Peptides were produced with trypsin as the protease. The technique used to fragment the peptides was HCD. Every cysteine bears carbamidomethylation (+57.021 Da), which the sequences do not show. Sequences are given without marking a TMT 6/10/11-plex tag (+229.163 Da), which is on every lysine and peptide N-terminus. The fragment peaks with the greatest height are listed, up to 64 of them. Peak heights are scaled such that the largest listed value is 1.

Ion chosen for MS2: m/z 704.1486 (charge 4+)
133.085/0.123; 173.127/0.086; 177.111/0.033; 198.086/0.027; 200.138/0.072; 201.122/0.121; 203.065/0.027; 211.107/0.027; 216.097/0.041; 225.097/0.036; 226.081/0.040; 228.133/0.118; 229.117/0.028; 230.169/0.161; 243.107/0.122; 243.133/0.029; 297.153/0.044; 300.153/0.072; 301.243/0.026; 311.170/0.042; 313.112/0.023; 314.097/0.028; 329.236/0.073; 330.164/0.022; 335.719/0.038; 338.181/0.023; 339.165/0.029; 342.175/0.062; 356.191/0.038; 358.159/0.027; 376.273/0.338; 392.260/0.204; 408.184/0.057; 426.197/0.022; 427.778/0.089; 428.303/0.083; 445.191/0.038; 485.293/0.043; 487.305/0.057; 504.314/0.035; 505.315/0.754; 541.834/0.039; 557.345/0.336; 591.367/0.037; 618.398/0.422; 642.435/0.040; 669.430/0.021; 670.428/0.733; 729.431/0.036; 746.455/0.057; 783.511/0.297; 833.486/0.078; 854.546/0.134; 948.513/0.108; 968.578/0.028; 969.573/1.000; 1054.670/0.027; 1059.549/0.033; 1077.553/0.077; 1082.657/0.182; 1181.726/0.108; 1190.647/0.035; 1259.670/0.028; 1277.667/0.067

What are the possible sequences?
VVELLADIVQNISLEDSQIEK
Match confidence: 0.99
Alternative assignments: -

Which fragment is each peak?
173.127 -> int IS-CO, 198.086 -> int SQ-H2O, 200.138 -> int VQ-CO, 201.122 -> int IS, 203.065 -> int DS, 211.107 -> int VE-H2O, 216.097 -> int SQ, 228.133 -> int VQ, 229.117 -> int VE, 230.169 -> intact tag, 243.107 -> int QN, 243.133 -> int EL, 300.153 -> int LAD, 301.243 -> a1, 329.236 -> b1, 330.164 -> int SLE, 342.175 -> int VQN, 356.191 -> int QNI, 358.159 -> int LED, 376.273 -> y1, 428.303 -> b2, 445.191 -> int SLED, 487.305 -> y2-H2O, 505.315 -> y2, 557.345 -> b3, 618.398 -> y3, 642.435 -> a4, 670.428 -> b4, 729.431 -> y4-NH3, 746.455 -> y4, 783.511 -> b5, 833.486 -> y5, 854.546 -> b6, 948.513 -> y6, 969.573 -> b7, 1059.549 -> y7-H2O, 1077.553 -> y7, 1082.657 -> b8, 1181.726 -> b9, 1190.647 -> y8, 1277.667 -> y9